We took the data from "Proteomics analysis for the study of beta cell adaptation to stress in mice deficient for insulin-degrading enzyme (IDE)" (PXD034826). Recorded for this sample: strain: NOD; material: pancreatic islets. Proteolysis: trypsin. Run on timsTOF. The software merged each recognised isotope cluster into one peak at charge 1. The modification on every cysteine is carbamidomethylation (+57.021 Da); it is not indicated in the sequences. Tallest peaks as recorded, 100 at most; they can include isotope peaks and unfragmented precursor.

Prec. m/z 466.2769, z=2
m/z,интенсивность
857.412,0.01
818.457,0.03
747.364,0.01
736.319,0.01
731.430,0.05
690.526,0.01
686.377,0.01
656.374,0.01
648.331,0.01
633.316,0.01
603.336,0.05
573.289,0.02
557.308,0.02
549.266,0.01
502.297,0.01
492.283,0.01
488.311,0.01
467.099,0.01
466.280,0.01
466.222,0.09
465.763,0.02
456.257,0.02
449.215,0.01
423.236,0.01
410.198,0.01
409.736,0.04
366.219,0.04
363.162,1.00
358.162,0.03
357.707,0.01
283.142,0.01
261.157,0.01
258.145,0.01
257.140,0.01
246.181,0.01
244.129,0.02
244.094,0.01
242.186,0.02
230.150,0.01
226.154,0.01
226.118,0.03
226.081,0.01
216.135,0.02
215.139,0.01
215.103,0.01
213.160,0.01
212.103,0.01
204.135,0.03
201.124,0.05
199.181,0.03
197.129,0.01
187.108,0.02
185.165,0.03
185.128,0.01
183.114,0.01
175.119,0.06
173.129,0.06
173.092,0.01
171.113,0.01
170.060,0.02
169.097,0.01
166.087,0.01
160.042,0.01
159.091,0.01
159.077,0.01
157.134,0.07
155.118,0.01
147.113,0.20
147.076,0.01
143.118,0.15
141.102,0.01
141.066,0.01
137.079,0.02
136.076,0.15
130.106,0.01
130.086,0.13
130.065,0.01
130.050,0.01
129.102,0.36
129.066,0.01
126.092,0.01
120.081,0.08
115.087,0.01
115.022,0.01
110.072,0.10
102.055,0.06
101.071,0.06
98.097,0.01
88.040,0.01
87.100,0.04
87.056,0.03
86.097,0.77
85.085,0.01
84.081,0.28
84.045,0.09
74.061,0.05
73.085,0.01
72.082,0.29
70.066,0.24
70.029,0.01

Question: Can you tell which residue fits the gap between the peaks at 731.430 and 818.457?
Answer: Peak-to-peak difference 87.027; matches serine (S), residue mass 87.032.

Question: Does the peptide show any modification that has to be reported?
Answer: No, there is none to report.

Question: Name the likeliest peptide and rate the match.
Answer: LSKDELVK
Conf.: secure, 99%
Competing matches: -

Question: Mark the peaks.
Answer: imm(V) at 72.08; imm(V) M+1 at 73.09; imm(E-H2O) at 84.05; imm(K-NH3) at 84.08; imm(K-NH3) M+1 at 85.09; imm(L/I) at 86.10; imm(L/I) M+1 at 87.10; imm(D) at 88.04; imm(E) at 102.06; y1-H2O at 129.10; y1-NH3 at 130.09; y1 at 147.11; a2 at 173.13; b2-H2O at 183.11; b2 at 201.12; y2 at 246.18; y6-NH3²⁺ at 357.71; internal DEL at 358.16; y6²⁺ at 366.22; y7²⁺ at 409.74; p²⁺ at 466.28; y4 at 488.31; b5 at 573.29; y5 at 603.34; b6 at 686.38; y6 at 731.43; y7 at 818.46

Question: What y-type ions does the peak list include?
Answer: y1, y2, y4, y5, y6 and y7.

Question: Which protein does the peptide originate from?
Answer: Collagen alpha-1(VI) chain (Col6a1, Q04857), residues 644 to 651.

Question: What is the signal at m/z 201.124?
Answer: That's b2 at m/z 201.124, in other words the first 2 residues (LS), charge 1+.

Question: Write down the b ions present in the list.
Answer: b2, b5 and b6.